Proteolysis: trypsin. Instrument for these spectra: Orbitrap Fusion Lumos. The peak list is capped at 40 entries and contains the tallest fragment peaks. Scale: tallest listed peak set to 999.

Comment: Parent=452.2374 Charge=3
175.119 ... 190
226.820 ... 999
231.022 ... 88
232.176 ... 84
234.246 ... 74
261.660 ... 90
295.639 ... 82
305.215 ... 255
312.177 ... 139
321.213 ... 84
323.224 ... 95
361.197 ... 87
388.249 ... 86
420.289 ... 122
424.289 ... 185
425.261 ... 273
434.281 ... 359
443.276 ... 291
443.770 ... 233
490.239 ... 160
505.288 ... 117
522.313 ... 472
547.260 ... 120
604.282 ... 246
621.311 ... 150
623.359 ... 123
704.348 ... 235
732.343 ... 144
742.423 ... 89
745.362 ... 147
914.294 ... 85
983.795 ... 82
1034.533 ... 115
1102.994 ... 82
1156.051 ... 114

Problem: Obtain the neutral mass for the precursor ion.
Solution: A neutral mass of 1353.690 Da follows from (m/z − 1.00728) × 3.

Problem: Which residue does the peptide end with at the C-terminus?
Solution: R, arginine.

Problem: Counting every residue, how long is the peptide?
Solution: 12 residues.

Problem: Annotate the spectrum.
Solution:
mz,ion
522.313,y4
425.261,y3
604.282,b6
704.348,a7
175.119,y1
490.239,b4
732.343,b7
312.177,y2
623.359,y5
547.260,b5
505.288,y4-NH3
261.660,y4++
361.197,b3

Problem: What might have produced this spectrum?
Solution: RGFEGGQTPLHR (confidence 99%)

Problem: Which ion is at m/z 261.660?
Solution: What appears at m/z 261.660 is y4++, namely the last 4 residues (PLHR), charge 2+.

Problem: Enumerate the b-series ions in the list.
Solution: b3, b4, b5, b6 and b7.